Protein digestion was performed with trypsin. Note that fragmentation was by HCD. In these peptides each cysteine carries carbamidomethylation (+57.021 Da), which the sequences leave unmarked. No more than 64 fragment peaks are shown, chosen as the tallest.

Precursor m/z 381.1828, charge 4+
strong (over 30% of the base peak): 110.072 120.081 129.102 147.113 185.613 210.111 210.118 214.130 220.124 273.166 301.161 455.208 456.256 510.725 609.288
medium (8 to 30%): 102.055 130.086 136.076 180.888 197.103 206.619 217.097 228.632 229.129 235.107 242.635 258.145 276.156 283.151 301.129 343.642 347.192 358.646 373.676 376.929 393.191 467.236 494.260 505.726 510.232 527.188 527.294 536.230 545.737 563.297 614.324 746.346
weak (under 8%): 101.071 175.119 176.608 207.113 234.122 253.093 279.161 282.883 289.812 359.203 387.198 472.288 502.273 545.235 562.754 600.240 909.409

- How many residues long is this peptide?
  Residue count: 13.

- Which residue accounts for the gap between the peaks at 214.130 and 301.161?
  Peak-to-peak difference 87.031; matches serine (S), residue mass 87.032.

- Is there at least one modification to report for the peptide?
  Negative.

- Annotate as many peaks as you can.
  y1 +K = 147.113, y2 +E = 276.156, y3 +A = 347.192, y4 +F = 494.260, y5 +D = 609.288, y6 +H = 746.346, y6²⁺ = 373.676, y7 +Y = 909.409, y7²⁺ = 455.208, y9²⁺ +SQ = 562.754, b2 +GR = 214.130, b3 +S = 301.161, y1-H2O = 129.102, y1-NH3 = 130.086, y2-H2O = 258.145, y8-H2O²⁺ = 510.232, y8-NH3²⁺ = 510.725, b2-NH3 = 197.103, b3-H2O = 283.151, b5-H2O = 467.236, b5-H2O²⁺ = 234.122, b9-H2O²⁺ = 505.726, a3 = 273.166, precursor-NH3⁴⁺ = 376.929, internal HD = 253.093, internal YH = 301.129, Imm-Q = 101.071, Imm-E = 102.055, Imm-H = 110.072, Imm-F = 120.081, Imm-Y = 136.076

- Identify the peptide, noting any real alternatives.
  GRSPSQYHDFAEK
Reliability: 99%

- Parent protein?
  Transcription factor 20 (TCF20, Q9UGU0), residues 1003 to 1015.